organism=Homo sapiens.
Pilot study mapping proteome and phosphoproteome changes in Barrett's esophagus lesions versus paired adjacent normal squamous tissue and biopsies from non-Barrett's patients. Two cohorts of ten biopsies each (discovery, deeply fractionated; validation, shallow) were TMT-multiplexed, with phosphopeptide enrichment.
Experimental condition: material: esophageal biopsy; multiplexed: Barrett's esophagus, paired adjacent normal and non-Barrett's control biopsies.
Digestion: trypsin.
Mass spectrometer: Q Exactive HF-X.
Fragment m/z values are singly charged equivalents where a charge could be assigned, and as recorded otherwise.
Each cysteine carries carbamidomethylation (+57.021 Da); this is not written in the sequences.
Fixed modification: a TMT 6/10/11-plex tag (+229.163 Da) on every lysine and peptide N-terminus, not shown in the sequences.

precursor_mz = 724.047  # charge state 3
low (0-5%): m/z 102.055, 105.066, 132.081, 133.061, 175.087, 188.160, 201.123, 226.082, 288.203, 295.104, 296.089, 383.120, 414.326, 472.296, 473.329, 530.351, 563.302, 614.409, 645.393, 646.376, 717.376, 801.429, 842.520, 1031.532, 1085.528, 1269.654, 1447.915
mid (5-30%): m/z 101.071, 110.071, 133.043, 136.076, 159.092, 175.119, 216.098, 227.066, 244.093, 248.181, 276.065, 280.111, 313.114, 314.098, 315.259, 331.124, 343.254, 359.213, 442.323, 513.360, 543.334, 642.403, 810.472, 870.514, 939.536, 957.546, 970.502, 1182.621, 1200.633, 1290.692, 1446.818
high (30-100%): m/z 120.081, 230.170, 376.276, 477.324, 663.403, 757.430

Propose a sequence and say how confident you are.
LVAEDLSQDCFWTK
Conf.: 0.99
Not ruled out: none

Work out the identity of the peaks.
b5 (757.430) | y2 (477.324) | y1 (376.276) | tag ion (230.170) | y3 (663.403) | imm. F (120.081) | b6 (870.514) | imm. W (159.092) | b2 (442.323) | b1 (343.254) | b4 (642.403) | b3 (513.360) | b7 (957.546) | y4 (810.472) | SQ internal (216.098) | SQD internal (331.124) | b7-18 (939.536) | b9 (1200.633) | imm. C(cam) (133.043) | QD internal (244.093) | a1 (315.259) | imm. Q (101.071) | y5 (970.502) | DC internal (276.065) | SQD-18 internal (313.114) | b9-18 (1182.621) | y6 (1085.528) | LS internal (201.123) | y3-17 (646.376) | imm. E (102.055) | a6 (842.520) | y3-18 (645.393) | a2 (414.326) | a4 (614.409)

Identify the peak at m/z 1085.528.
The peak at m/z 1085.528 is the ion y6, which here means the last 6 residues (DCFWTK), charge 1+.

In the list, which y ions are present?
y1, y2, y3, y4, y5 and y6.

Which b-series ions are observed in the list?
b1, b2, b3, b4, b5, b6, b7 and b9.

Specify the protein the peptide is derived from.
Protein diaphanous homolog 1 (DIAPH1, O60610), residues 787 to 800.